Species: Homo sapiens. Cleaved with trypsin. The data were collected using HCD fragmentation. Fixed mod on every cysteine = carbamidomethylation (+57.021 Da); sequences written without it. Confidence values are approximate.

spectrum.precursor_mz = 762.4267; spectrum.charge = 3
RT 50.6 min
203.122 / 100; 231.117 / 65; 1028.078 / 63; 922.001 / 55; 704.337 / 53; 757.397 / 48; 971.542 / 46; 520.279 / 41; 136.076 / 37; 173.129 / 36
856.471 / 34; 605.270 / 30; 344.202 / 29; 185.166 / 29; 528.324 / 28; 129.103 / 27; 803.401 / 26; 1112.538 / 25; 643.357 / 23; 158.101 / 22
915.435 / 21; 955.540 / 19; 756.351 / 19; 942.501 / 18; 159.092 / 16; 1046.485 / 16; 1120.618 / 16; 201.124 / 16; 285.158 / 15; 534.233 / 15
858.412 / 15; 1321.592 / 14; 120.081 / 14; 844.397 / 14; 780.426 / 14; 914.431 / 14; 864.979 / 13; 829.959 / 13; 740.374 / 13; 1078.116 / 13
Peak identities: y4 = 520.28 | y9 = 1120.62 | y14²⁺ = 864.98 | y15²⁺ = 922.00 | y16²⁺ = 971.54 | y17²⁺ = 1028.08 | b2 = 231.12 | b3 = 344.20 | y1-H2O = 129.10 | y14-NH3²⁺ = 856.47 | a2 = 203.12 | internal VNA = 285.16 | imm(F) = 120.08 | imm(Y) = 136.08 | imm(W) = 159.09
Sequence: MVLVNAVYFKGKWKTPFEK (prob. 90%)
PTMs: none | Formula: C111H169N25O25S | Calculated mass: 2284.2442 Da | Precursor mass error: +6.1 ppm | Taxon: Homo sapiens | Order not fixed by the main ion series: M1-V2, A6-K10, G11-T15, P16-K19